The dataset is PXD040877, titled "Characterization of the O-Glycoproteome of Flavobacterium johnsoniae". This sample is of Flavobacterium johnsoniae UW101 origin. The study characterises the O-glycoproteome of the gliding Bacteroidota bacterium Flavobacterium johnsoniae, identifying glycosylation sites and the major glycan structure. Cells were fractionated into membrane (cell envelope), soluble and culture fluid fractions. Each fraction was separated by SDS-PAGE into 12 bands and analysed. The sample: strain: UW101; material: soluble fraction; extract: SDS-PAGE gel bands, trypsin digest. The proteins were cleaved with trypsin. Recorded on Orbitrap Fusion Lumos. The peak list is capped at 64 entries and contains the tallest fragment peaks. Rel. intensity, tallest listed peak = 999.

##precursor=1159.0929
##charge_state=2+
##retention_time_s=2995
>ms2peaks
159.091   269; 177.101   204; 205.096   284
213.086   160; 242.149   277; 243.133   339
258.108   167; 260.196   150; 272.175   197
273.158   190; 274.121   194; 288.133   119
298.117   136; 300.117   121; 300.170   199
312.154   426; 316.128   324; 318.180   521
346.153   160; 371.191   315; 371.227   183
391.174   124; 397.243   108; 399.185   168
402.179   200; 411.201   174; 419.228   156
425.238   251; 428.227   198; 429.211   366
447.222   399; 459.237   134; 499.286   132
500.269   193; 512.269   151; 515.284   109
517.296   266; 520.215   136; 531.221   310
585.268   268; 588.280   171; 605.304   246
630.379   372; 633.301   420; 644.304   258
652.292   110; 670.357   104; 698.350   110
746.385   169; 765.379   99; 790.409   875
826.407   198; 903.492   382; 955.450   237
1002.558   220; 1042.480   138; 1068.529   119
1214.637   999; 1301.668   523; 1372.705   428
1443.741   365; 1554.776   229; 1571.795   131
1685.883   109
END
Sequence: GFIEWLQAASPDVIC(cam)LQEIK
ID confidence: firm, 99%
Calculated monoisotopic mass: 2316.1824 Da
Bond coverage: 15 of 19
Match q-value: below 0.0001
Protein: Exodeoxyribonuclease III Xth (Fjoh_0832, A5FLQ0)
Protein's organism: Flavobacterium johnsoniae
Ion assignments: 159.091 imm W, 177.101 a2, 205.096 b2, 213.086 int(PD), 242.149 int(LQ), 243.133 int(IE), 258.108 int(QE), 260.196 y2, 274.121 int(IC(cam)), 288.133 int(EW-CO), 298.117 int(EW-H2O), 300.117 int(SPD), 300.170 b3-H2O, 312.154 int(PDV), 316.128 int(EW), 318.180 b3, 371.191 int(LQE), 371.227 y3-H2O, 399.185 int(SPDV), 402.179 int(C(cam)LQ), 419.228 a4, 425.238 int(PDVI), 428.227 int(WLQ), 429.211 b4-H2O, 447.222 b4, 499.286 y4-H2O, 500.269 y4-NH3, 517.296 y4, 531.221 int(C(cam)LQE), 585.268 int(PDVIC(cam)), 605.304 a5, 630.379 y5, 633.301 b5, 698.350 int(PDVIC(cam)L), 746.385 b6, 790.409 y6, 903.492 y7, 1002.558 y8, 1214.637 y10, 1301.668 y11, 1372.705 y12, 1443.741 y13, 1554.776 y14-NH3, 1571.795 y14